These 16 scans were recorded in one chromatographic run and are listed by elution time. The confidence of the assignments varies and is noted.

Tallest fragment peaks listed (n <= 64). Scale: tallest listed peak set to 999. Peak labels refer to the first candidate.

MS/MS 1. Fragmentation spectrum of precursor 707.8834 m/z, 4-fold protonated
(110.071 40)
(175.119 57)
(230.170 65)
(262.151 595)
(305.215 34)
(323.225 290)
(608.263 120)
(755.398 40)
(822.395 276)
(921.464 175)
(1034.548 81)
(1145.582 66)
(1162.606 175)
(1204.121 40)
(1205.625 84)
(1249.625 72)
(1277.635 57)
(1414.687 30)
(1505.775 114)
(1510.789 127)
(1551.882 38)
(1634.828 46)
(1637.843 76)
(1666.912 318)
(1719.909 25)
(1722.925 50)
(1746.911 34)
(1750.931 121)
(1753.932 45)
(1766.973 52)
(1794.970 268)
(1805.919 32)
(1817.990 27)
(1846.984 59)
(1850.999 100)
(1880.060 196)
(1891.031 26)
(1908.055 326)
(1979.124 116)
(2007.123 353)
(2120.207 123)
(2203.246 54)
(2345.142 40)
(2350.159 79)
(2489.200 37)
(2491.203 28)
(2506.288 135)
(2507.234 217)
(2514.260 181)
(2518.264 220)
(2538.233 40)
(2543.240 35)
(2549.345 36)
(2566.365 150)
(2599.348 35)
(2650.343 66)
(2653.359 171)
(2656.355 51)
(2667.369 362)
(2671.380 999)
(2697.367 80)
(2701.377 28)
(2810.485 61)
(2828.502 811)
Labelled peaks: none
Candidates: no reliable match

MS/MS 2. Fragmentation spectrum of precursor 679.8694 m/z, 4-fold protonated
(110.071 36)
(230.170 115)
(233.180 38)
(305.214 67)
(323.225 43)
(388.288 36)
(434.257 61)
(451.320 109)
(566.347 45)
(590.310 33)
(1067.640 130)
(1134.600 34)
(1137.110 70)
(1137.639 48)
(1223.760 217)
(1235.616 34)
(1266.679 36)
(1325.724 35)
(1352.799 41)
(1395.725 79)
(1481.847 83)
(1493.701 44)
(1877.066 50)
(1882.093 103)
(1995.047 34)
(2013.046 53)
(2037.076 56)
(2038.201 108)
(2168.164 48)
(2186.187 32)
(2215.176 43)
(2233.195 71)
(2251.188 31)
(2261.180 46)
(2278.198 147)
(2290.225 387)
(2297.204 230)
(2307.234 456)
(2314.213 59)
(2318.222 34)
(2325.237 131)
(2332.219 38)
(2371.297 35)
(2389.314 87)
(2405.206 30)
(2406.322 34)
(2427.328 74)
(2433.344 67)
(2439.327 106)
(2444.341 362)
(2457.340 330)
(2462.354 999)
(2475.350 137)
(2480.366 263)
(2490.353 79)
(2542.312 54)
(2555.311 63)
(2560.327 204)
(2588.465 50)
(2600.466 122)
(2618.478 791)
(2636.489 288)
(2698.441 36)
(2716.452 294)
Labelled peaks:
451.32 → y1
566.35 → y2
1223.76 → y5
1352.80 → y6
1481.85 → y7
434.26 → b1
1235.62 → b5
1493.70 → b7
590.31 → b3-98
1137.64 → b5-98
1266.68 → b6-98
1395.73 → b7-98
2168.16 → b11-98
2716.45 → precursor
305.21 → whole tag
Candidates:
* [+304.2071]-ES[+79.9663]SK[+304.2071]DEEPQK[+304.2071]DK[+304.2071]: 55%
* [+304.2071]-ESS[+79.9663]K[+304.2071]DEEPQK[+304.2071]DK[+304.2071]: 35%
Positional isomers that this scan does not fully resolve.
Protein match: Microtubule-associated protein 2 (Map2, P15146)
Organism: Rattus norvegicus

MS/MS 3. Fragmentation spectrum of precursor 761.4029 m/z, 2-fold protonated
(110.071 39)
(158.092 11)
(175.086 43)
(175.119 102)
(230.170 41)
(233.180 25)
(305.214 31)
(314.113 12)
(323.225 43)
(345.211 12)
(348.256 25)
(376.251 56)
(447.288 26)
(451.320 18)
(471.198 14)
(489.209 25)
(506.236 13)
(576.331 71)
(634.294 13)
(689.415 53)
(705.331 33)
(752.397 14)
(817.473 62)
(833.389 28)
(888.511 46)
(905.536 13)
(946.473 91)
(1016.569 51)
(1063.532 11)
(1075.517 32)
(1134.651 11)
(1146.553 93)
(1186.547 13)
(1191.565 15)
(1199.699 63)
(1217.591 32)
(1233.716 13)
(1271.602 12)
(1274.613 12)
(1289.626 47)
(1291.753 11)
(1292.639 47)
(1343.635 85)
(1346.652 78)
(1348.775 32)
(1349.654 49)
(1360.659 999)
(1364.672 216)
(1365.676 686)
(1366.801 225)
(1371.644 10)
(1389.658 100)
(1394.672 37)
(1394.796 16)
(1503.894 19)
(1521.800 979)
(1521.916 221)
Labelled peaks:
175.12 → y1
506.24 → y3
634.29 → y4
705.33 → y5
833.39 → y6
946.47 → y7
1075.52 → y8
1146.55 → y9
376.25 → b1
447.29 → b2
576.33 → b3
689.42 → b4
817.47 → b5
888.51 → b6
1016.57 → b7
158.09 → y1-17
489.21 → y3-17
348.26 → a1
752.40 → precursor-18^2+
1521.80 → precursor
305.21 → whole tag
Candidates:
* [+304.2071]-AAELQAQW[+15.9949]ER: 75%

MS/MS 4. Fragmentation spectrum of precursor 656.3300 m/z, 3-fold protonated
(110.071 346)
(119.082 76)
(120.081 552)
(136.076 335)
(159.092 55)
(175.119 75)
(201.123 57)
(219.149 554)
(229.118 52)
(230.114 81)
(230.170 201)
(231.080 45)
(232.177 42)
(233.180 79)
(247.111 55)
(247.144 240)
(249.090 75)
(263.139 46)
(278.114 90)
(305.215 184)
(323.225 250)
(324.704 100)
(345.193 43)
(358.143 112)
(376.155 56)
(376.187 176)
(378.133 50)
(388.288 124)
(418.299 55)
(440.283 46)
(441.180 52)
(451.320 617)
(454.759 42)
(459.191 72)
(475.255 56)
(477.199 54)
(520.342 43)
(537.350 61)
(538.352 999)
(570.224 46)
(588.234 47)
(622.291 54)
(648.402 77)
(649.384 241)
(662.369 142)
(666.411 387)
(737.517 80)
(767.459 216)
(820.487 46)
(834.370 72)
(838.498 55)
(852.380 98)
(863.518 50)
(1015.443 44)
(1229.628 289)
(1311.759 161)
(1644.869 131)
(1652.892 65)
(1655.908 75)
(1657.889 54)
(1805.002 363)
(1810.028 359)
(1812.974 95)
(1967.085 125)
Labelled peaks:
451.32 → y1
538.35 → y2
666.41 → y3
767.46 → y4
838.50 → y5
247.14 → b2
376.19 → b3
475.26 → b4
622.29 → b5
852.38 → b7
1015.44 → b8
520.34 → y2-18
648.40 → y3-18
649.38 → y3-17
324.70 → y3-18^2+
820.49 → y5-18
834.37 → b7-18
219.15 → a2
201.12 → int. VE-28
229.12 → int. VE
230.11 → int. TQ
231.08 → int. M[+15.9949]T-18
247.11 → int. VM[+15.9949]
249.09 → int. M[+15.9949]T
278.11 → int. YN
358.14 → int. EVM[+15.9949]-18
376.16 → int. EVM[+15.9949]
378.13 → int. M[+15.9949]TE
477.20 → int. EVM[+15.9949]T
120.08 → Imm-F
136.08 → Imm-Y
305.22 → whole tag
Candidates:
* FVEVM[+15.9949]TEYNATQSK[+304.2071]: 99%
Calculated mass: 1965.9678 Da
Protein match: Syntaxin-1B (Stx1b, P61265)
Organism: Rattus norvegicus

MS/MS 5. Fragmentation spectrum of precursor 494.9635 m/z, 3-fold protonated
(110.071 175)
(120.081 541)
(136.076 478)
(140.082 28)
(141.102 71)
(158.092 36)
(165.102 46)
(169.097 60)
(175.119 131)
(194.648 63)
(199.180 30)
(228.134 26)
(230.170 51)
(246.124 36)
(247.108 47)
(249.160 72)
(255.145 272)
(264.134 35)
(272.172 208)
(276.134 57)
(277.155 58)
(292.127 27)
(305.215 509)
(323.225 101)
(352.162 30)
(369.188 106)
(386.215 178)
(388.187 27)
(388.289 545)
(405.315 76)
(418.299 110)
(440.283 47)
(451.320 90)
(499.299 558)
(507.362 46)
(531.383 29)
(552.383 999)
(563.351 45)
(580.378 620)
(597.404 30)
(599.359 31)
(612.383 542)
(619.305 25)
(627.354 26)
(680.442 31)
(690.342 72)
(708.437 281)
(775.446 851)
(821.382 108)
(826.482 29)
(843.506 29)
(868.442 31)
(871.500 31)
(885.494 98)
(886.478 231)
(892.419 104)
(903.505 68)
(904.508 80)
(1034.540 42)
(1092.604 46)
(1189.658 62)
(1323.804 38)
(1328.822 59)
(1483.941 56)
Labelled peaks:
175.12 → y1
272.17 → y2
386.22 → y3
499.30 → y4
612.38 → y5
775.45 → y6
903.51 → y7
580.38 → b2
708.44 → b3
871.50 → b4
158.09 → y1-17
255.15 → y2-17
369.19 → y3-17
886.48 → y7-17
563.35 → b2-17
405.32 → a1
552.38 → a2
680.44 → a3
843.51 → a4
228.13 → int. LN
249.16 → int. YL-28
264.13 → int. QY-28
276.13 → int. FQ
277.16 → int. YL
292.13 → int. QY
120.08 → Imm-F
136.08 → Imm-Y
305.22 → whole tag
Candidates:
* K[+304.2071]FQYLLNPR: 95%
Calculated mass: 1481.8679 Da

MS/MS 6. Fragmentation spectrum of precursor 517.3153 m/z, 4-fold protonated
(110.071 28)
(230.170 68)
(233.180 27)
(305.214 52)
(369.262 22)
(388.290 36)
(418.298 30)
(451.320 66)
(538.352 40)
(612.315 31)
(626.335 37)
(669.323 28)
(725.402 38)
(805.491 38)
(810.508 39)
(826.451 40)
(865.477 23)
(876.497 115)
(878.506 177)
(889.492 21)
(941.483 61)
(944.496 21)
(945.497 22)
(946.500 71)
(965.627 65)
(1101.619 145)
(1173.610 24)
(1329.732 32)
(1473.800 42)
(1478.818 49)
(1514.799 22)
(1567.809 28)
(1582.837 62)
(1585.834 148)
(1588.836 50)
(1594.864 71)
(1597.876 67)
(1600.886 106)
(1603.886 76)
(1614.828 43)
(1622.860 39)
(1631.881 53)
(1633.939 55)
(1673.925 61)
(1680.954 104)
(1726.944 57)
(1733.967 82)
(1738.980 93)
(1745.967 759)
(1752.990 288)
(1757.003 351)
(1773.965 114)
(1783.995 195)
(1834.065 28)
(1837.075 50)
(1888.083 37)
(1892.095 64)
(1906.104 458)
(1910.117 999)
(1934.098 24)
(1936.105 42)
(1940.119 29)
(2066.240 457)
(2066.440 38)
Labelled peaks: none
Candidates: none found

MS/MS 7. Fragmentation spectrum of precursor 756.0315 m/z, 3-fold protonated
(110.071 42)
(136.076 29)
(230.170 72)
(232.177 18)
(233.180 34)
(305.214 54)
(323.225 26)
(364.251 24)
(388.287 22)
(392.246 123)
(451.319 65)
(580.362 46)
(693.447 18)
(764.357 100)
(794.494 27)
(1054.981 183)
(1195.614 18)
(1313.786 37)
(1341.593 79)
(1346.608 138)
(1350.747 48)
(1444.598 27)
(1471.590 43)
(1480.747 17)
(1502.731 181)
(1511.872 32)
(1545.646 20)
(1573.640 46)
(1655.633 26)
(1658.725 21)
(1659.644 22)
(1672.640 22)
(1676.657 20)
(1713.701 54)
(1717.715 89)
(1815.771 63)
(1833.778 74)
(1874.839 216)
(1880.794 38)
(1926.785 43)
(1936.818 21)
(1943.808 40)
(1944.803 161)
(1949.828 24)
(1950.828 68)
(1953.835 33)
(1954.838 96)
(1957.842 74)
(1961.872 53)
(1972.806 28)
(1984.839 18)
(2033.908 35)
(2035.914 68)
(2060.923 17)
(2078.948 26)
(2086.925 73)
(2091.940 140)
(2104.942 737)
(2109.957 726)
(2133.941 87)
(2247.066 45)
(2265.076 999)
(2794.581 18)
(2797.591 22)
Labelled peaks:
451.32 → y1
580.36 → y2
693.45 → y3
794.49 → y4
1195.61 → y7
1502.73 → y10
1874.84 → y13
392.25 → b1
764.36 → b4
1573.64 → b11
1815.77 → b13
364.25 → a1
1545.65 → a11
136.08 → Imm-Y
305.21 → whole tag
Candidates:
* [+304.2071]-SPC[+57.0215]DSGYSYETIEK[+304.2071] with a sodium ion in place of a proton (+21.982 Da) (unlocalised): 90%
Protein match: Microtubule-associated protein 1B (Map1b, P15205)
Organism: Rattus norvegicus

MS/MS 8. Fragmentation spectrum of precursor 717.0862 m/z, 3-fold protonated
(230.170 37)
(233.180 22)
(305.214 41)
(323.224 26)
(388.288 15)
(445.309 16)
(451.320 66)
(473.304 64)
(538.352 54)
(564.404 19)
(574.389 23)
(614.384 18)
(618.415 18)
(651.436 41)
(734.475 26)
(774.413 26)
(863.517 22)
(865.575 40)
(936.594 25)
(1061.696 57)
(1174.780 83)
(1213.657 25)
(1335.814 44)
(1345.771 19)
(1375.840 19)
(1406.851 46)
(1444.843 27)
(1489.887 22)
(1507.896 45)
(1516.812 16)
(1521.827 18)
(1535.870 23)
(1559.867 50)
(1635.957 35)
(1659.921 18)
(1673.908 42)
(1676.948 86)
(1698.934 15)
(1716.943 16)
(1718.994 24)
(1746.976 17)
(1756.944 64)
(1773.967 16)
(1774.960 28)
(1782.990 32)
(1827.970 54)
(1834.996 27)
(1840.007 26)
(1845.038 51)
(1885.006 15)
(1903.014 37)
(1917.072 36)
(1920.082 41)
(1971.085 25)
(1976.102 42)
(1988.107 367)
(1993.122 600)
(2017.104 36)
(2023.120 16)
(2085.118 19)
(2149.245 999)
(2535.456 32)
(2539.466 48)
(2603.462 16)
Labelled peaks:
451.32 → y1
614.38 → y2
774.41 → y3
1213.66 → y8
1676.95 → y12
473.30 → b2
936.59 → b6
1375.84 → b11
1535.87 → b12
1698.93 → b13
1659.92 → y12-17
445.31 → a2
2149.25 → precursor
305.21 → whole tag
Candidates:
* [+304.2071]-PAPPLRPSAALC[+57.0215]YK[+304.2071]: 70%

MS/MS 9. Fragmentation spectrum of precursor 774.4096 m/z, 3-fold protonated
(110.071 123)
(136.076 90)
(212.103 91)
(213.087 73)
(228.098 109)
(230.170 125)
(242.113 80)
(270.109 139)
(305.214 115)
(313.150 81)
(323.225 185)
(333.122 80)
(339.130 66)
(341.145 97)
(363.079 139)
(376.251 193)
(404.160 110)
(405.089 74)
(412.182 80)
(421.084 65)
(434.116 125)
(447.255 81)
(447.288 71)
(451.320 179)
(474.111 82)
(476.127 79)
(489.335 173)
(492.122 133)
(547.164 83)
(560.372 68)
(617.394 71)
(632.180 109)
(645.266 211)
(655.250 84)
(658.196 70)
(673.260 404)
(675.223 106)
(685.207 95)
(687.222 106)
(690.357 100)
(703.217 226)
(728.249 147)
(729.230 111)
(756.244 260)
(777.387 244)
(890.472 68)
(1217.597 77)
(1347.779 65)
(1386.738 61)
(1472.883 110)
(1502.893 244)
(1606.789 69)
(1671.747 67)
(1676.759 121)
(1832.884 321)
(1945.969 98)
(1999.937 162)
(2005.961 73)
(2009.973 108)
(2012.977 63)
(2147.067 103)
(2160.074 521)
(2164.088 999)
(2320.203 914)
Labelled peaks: none
Candidates: none found

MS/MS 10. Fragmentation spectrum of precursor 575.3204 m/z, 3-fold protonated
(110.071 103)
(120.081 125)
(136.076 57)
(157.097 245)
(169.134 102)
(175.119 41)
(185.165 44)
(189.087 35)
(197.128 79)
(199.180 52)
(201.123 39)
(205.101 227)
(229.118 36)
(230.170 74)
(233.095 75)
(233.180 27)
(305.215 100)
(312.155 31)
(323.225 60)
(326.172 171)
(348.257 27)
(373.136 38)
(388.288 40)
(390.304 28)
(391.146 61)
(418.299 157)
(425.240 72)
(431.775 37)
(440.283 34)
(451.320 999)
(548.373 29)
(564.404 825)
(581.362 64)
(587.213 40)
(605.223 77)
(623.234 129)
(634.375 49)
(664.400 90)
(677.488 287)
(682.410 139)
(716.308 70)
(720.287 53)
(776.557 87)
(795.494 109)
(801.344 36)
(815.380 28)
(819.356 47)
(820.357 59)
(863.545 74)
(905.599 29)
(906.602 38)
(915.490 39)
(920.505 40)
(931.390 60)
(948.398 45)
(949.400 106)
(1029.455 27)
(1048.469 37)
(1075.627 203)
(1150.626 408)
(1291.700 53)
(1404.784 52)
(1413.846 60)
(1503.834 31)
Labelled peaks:
451.32 → y1
564.40 → y2
677.49 → y3
776.56 → y4
905.60 → y5
233.10 → b2
623.23 → b6
720.29 → b7
819.36 → b8
948.40 → b9
605.22 → b6-18
801.34 → b8-18
1029.46 → b10-18
205.10 → a2
169.13 → int. PV-28
189.09 → int. ST
197.13 → int. PV
201.12 → int. VE-28
229.12 → int. VE
312.16 → int. DPV
326.17 → int. PVE
391.15 → int. STSD
425.24 → int. PVEV
305.22 → whole tag
Candidates:
* TMSTSDPVEVLIK[+304.2071]: 99%
Calculated mass: 1722.9398 Da
Protein match: Protein LYRIC (Mtdh, Q9Z1W6)
Organism: Rattus norvegicus

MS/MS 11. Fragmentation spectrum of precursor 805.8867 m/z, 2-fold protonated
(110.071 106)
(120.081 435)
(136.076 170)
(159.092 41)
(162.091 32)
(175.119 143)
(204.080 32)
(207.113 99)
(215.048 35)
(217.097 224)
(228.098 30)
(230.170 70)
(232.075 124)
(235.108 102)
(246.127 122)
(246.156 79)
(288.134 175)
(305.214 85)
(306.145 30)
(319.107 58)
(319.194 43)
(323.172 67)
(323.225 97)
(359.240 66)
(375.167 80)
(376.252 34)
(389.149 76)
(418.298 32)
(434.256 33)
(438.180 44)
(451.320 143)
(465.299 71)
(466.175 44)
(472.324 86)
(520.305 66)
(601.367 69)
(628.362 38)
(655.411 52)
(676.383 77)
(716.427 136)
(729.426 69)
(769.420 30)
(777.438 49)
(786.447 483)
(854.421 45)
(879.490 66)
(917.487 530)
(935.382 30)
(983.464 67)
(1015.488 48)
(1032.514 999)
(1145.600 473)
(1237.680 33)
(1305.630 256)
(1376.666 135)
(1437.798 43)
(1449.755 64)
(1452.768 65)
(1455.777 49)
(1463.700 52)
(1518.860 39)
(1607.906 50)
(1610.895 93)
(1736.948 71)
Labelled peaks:
175.12 → y1
246.16 → y2
359.24 → y3
472.32 → y4
601.37 → y5
729.43 → y6
786.45 → y7
917.49 → y8
1032.51 → y9
1145.60 → y10
1305.63 → y11
1376.67 → y12
1463.70 → y13
235.11 → b2
306.15 → b3
466.18 → b4
769.42 → y7-17
1015.49 → y9-17
217.10 → b2-18
288.13 → b3-18
207.11 → a2
438.18 → a4
204.08 → int. AC[+57.0215]-28
232.08 → int. AC[+57.0215]
319.11 → int. SAC[+57.0215]
389.15 → int. C[+57.0215]ID
120.08 → Imm-F
Candidates:
* FSAC[+57.0215]IDMGQELLAR: 99%
Calculated mass: 1609.7592 Da
Protein match: Spectrin beta chain, non-erythrocytic 2 (Sptbn2, Q9QWN8)
Organism: Rattus norvegicus

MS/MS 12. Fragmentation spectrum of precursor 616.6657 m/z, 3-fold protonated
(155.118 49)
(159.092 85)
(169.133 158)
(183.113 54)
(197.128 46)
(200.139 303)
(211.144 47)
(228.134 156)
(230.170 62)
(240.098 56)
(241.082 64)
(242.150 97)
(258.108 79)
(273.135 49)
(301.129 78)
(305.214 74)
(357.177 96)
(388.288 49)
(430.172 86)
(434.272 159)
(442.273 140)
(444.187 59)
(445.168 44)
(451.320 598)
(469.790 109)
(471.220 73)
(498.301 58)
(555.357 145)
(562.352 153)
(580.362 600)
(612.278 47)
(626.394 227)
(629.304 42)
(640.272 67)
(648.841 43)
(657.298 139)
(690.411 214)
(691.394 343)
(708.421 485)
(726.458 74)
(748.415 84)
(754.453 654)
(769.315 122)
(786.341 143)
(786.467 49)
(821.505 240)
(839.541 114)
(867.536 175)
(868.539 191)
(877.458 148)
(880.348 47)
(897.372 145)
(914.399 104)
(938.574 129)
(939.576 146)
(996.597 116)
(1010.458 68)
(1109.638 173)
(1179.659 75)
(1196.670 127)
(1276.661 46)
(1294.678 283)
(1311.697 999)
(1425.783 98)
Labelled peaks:
451.32 → y1
580.36 → y2
708.42 → y3
821.51 → y4
228.13 → b2
357.18 → b3
471.22 → b4
657.30 → b5
786.34 → b6
914.40 → b7
562.35 → y2-18
690.41 → y3-18
691.39 → y3-17
640.27 → b5-17
769.32 → b6-17
897.37 → b7-17
1010.46 → b8-17
200.14 → a2
629.30 → a5
240.10 → int. EQ-18
242.15 → int. QI
258.11 → int. EQ
273.14 → int. NW-28
301.13 → int. NW
430.17 → int. ENW
444.19 → int. WEQ
159.09 → Imm-W
305.21 → whole tag
Candidates:
* NLENWEQILQEK[+304.2071]: 99%
Calculated mass: 1846.9750 Da
Protein match: Dmx-like 2 (Dmxl2, F1M3W5)
Organism: Rattus norvegicus

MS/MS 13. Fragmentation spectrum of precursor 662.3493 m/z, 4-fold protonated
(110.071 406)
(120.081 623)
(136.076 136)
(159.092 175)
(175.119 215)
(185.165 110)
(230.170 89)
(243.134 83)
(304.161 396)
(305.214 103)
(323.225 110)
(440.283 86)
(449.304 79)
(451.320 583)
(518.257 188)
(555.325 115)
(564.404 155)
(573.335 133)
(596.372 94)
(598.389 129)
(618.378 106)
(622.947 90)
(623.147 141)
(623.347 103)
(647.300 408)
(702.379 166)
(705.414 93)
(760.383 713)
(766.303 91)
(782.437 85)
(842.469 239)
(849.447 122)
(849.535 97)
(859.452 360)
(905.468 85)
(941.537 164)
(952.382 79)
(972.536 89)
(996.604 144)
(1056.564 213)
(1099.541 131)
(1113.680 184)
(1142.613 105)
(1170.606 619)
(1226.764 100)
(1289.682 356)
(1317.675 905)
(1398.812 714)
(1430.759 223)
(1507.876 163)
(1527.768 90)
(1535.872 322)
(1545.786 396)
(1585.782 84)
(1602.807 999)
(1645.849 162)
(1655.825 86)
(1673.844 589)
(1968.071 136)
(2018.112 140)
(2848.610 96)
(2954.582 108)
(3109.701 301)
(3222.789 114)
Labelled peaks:
175.12 → y1
304.16 → y2
518.26 → y4
647.30 → y5
760.38 → y6
859.45 → y7
972.54 → y8
618.38 → b3
705.41 → b4
842.47 → b5
941.54 → b6
1056.56 → b7
1170.61 → b8
1317.68 → b9
1430.76 → b10
1545.79 → b11
1602.81 → b12
1673.84 → b13
1527.77 → b11-18
1585.78 → b12-17
1655.83 → b13-18
1142.61 → a8
1289.68 → a9
1645.85 → a13
243.13 → int. LE
110.07 → Imm-H
120.08 → Imm-F
305.21 → whole tag
Candidates:
* [+304.2071]-VVN[+0.9840]SHVDNFLDGALVLEVDER as its M+1 isotope: 90%
Calculated mass: 2644.3669 Da
Protein match: Sodium/calcium exchanger 1 (Slc8a1, Q01728)
Organism: Rattus norvegicus

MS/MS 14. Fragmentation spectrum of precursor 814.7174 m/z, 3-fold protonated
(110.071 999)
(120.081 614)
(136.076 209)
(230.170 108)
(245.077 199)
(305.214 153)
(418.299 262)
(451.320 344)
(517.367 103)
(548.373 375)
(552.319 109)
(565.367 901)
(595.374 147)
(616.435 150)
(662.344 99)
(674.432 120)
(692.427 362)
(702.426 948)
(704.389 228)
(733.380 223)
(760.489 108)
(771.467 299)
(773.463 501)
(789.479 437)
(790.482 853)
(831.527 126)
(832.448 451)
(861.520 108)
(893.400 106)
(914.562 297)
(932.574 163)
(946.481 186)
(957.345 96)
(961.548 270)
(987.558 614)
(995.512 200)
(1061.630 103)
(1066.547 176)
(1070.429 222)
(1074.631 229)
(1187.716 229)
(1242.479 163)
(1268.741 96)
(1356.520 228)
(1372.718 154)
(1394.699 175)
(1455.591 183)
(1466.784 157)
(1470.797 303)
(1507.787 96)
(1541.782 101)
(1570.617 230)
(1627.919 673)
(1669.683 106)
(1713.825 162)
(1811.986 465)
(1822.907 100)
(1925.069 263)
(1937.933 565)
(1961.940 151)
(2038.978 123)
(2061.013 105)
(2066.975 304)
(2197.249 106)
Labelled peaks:
1242.48 → y10
1356.52 → y11
1455.59 → y12
1570.62 → y13
1669.68 → y14
418.30 → b1
565.37 → b2
702.43 → b3
773.46 → b4
987.56 → b6
1394.70 → b10
1507.79 → b11
1822.91 → b13
1937.93 → b14
2066.98 → b15
245.08 → y2-18
674.43 → a3
2038.98 → a15
110.07 → Imm-H
120.08 → Imm-F
305.21 → whole tag
Candidates:
* [+304.2071]-LFHAVDVNGDIWEDEIED with a sodium ion in place of a proton (+21.982 Da) (unlocalised): 90%

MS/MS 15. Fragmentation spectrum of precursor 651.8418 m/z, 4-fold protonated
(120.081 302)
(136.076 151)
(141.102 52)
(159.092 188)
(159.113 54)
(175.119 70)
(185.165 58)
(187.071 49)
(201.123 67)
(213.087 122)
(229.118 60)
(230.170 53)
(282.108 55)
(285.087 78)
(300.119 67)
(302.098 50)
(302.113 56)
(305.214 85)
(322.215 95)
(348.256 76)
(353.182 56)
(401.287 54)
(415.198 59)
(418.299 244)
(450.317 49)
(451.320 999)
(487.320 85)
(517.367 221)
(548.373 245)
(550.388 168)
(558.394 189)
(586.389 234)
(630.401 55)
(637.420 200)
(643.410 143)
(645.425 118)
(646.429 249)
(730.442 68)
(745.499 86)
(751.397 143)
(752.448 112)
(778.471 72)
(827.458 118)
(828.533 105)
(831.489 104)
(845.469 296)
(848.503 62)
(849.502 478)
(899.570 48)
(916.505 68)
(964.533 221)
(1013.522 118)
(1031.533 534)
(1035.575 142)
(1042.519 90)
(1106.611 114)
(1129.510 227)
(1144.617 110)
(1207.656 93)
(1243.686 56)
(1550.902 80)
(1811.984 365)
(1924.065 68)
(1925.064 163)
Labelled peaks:
451.32 → y1
550.39 → y2
637.42 → y3
752.45 → y4
849.50 → y5
964.53 → y6
418.30 → b1
1129.51 → b8
831.49 → y5-18
487.32 → b2-98
586.39 → b3-98
643.41 → b4-98
730.44 → b5-98
845.47 → b6-98
916.51 → b7-98
1031.53 → b8-98
1144.62 → b9-98
1243.69 → b10-98
187.07 → int. DA
201.12 → int. DL-28
213.09 → int. DP
229.12 → int. DL
282.11 → int. PDS-18
300.12 → int. PDS
302.10 → int. DAD
302.11 → int. WD
415.20 → int. IWD
159.09 → Imm-W
305.21 → whole tag
Candidates:
* [+304.2071]-IS[+79.9663]VGSDADLVIWDPDSVK[+304.2071]: 98%
Calculated mass: 2603.3381 Da
Protein match: Dihydropyrimidinase-related protein 2 (Dpysl2, P47942)
Organism: Rattus norvegicus

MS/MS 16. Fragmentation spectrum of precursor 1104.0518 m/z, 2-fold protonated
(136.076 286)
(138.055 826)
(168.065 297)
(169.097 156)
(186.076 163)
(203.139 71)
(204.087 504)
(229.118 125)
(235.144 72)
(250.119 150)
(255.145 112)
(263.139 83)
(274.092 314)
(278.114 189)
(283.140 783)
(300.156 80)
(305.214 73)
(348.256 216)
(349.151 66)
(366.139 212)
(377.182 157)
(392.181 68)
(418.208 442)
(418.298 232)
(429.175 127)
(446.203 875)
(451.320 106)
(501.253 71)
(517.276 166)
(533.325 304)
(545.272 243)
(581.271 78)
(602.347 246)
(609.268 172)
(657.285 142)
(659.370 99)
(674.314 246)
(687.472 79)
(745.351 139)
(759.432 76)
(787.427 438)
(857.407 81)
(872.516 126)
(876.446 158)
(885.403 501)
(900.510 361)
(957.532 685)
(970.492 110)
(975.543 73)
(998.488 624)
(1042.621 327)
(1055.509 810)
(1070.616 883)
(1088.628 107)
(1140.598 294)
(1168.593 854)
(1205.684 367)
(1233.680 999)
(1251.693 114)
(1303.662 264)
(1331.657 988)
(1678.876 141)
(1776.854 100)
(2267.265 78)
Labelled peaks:
203.14 → y2
876.45 → y8
418.30 → b1
533.33 → b2
885.40 → b5
998.49 → b6
1055.51 → b7
1168.59 → b8
1331.66 → b9
1776.85 → b13
602.35 → b3-98
659.37 → b4-98
787.43 → b5-98
900.51 → b6-98
957.53 → b7-98
1070.62 → b8-98
1233.68 → b9-98
1678.88 → b13-98
857.41 → a5
970.49 → a6
1140.60 → a8
1303.66 → a9
169.10 → int. PA
229.12 → int. VE
235.14 → int. YV-28
250.12 → int. NY-28
263.14 → int. YV
278.11 → int. NY
283.14 → int. PAN
300.16 → int. VEA
349.15 → int. ANY
377.18 → int. NYV
392.18 → int. YVE
446.20 → int. YPAN
545.27 → int. PANYV
674.31 → int. PANYVE
136.08 → Imm-Y
305.21 → whole tag
Candidates:
* [+304.2071]-LDS[+79.9663]GQLGLYPANYVEAI: 98%
Calculated mass: 2206.0884 Da
Protein match: Protein kinase C and casein kinase substrate in neurons protein 1 (Pacsin1, Q9Z0W5)
Organism: Rattus norvegicus

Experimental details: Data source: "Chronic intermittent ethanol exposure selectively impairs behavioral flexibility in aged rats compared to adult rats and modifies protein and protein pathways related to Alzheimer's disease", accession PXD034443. The sample was prepared from Rattus norvegicus. Hippocampus homogenized in 8 M urea/HEPES by sonication, reduced with TCEP, alkylated with iodoacetamide, trypsin digested; TMTpro labelled, fractionated, phosphopeptides enriched for phospho runs; analysed on Q Exactive HF. Experimental condition: material: hippocampus; time: young adult (8 weeks old at start); tmt mix: ethanol gavage and water gavage rats; fraction: 17. Protease used: trypsin. For these measurements the instrument was Q Exactive HF.